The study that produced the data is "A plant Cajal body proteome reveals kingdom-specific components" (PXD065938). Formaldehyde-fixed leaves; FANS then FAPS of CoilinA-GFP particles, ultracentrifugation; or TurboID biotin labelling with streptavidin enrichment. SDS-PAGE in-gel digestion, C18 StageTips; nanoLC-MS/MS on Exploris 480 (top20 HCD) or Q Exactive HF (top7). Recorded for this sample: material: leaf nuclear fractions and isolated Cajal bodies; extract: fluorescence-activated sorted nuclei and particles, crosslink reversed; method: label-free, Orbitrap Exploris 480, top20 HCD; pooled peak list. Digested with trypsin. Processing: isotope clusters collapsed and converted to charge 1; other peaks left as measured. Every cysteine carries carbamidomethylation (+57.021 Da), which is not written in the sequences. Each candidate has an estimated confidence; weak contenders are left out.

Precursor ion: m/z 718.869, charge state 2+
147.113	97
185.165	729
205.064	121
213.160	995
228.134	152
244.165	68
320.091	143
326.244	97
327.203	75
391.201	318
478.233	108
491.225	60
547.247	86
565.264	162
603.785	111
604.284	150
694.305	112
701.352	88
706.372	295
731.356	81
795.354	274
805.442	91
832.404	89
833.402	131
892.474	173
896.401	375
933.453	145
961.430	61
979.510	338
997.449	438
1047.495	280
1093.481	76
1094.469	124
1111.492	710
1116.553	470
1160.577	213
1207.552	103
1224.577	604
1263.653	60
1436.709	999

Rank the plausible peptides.
VLLNTTTESSPM[Oxidation]K
Est. probability: 99%

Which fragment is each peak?
213.160 -> b2, 185.165 -> a2, 1111.492 -> y10, 1224.577 -> y11, 997.449 -> y9, 896.401 -> y8, 391.201 -> y3, 1047.495 -> y10-CH4SO, 795.354 -> y7, 1160.577 -> y11-CH4SO, 565.264 -> y5, 228.134 -> int LN, 604.284 -> y11-NH3++, 933.453 -> y9-CH4SO, 1094.469 -> y10-NH3, 694.305 -> y6, 603.785 -> y11-H2O++, 478.233 -> y4, 1207.552 -> y11-NH3, 147.113 -> y1, 326.244 -> b3, 832.404 -> y8-CH4SO, 731.356 -> y7-CH4SO, 1093.481 -> y10-H2O, 327.203 -> y3-CH4SO